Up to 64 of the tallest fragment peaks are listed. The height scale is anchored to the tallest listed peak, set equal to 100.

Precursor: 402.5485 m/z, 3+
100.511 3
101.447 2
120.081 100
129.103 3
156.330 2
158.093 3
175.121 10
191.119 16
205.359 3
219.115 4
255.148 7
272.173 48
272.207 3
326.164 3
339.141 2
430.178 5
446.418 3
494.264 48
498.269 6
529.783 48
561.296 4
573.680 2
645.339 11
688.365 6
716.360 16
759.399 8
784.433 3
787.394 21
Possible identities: {"FAWRFPEPR": 0.99}
Modified residues: none
Calculated mass: 1204.6142 Da
Mass error: +7.9 ppm
Backbone bonds with an ion: 6 of 8
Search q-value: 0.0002
Protein: Chorismate dehydratase (mqnA, A0A4P6HPX1)
Residues: 128-136
Neutral mass: 1204.624 Da
Annotated peaks: y1 175.121, y2 272.173, y4 498.269, y5 645.339, y7++ 494.264, y8++ 529.783, b2 219.115, b4 561.296, y1-NH3 158.093, y2-NH3 255.148, a2 191.119, imm(F) 120.081

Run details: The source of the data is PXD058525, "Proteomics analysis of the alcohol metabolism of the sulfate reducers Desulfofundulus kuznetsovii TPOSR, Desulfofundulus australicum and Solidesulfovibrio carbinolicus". Experimental condition: material: cells; genotype: wild type; treatment: electron donor: ethanol; dose: 20 mM; medium: sulfate basal medium with cobalt and vitamin B12; time: mid-exponential phase. Proteins were digested with trypsin. Spectra were acquired by HCD fragmentation; the instrument was Orbitrap Exploris 480.